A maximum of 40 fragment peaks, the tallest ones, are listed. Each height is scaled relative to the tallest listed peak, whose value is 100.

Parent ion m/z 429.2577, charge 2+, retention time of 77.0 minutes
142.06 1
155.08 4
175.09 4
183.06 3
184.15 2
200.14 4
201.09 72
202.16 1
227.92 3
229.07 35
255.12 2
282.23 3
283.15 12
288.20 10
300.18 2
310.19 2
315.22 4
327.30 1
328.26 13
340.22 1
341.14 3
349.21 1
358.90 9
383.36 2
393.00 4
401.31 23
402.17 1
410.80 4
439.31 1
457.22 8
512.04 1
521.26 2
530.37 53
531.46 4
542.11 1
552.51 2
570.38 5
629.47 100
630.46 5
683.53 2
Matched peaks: y1 = 175.09, y2 = 288.20, y3 = 401.31, y4 = 530.37, y5 = 629.47, y5^2+ = 315.22, b2 = 229.07, b3 = 328.26, b4 = 457.22, b5 = 570.38, b6 = 683.53, b3-H2O = 310.19, a2 = 201.09, a3 = 300.18, y3 isotope = 402.17, y4 isotope = 531.46, y5 isotope = 630.46
Sequence: N(deam)IVEILR
Certainty: very high
Runners-up: none
PTMs: deamidation on N1 | Precursor mass error: -1.1 ppm | Explained intensity: 84% | Observed mass: 856.501 Da

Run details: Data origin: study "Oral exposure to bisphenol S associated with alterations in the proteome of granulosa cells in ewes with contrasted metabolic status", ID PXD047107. The material is from Ovis aries. Digestion: trypsin. The peptides were measured on LTQ Orbitrap Velos. Fragment tolerance: 0.5 m/z.